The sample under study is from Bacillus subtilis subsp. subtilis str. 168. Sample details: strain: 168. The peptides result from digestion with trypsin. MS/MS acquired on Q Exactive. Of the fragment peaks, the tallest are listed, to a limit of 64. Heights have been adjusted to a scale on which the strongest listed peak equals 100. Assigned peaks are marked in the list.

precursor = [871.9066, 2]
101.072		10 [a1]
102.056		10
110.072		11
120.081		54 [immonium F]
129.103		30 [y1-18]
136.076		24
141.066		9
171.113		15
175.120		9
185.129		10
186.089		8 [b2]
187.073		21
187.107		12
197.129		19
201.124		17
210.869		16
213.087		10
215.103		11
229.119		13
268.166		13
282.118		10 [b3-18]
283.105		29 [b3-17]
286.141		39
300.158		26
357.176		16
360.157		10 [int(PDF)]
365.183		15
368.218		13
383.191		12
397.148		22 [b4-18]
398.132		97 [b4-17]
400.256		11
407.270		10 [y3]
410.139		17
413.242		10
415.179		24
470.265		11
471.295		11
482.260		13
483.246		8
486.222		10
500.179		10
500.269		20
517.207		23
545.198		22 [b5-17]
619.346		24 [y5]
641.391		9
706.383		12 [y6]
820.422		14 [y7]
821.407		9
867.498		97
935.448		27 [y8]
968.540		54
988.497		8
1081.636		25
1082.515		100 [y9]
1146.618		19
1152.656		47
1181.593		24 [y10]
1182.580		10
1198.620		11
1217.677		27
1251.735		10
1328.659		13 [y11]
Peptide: QGNDFVFDNSPDFLK
Conf.: confident
Runners-up: none found
Modifications: none | Formula: C79H111N19O26 | Cleavages seen: 9 of 14 | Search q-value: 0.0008 | Protein's organism: Bacillus subtilis